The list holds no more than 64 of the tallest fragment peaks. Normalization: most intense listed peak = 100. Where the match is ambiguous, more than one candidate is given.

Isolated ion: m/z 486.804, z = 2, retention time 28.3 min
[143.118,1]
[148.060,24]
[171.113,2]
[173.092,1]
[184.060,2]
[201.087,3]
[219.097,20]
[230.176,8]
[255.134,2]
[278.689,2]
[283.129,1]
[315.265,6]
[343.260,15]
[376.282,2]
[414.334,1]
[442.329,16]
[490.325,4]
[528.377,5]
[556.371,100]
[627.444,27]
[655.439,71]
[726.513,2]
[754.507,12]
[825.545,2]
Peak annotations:
  148.060 y1+
  219.097 y2+
  343.260 b1+
  442.329 b2+
  556.371 b3+
  655.439 b4+
  754.507 b5+
  825.545 b6+
  201.087 y2-H2O+
  315.265 a1+
  414.334 a2+
  528.377 a3+
  627.444 a4+
  726.513 a5+
  143.118 VA-CO internal
  171.113 VA internal
Rank 1: (+229.16)-IVNVVAE 99%
Calculated monoisotopic mass: 971.5854 Da | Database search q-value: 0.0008 | Residues the ladder does not order: none

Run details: The sample derives from Escherichia coli. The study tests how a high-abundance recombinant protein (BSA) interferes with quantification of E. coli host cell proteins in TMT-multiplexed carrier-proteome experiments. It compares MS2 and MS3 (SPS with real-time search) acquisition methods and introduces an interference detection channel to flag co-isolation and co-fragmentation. Proteolytic enzyme: trypsin. Instrument and fragmentation method: Orbitrap Fusion, HCD.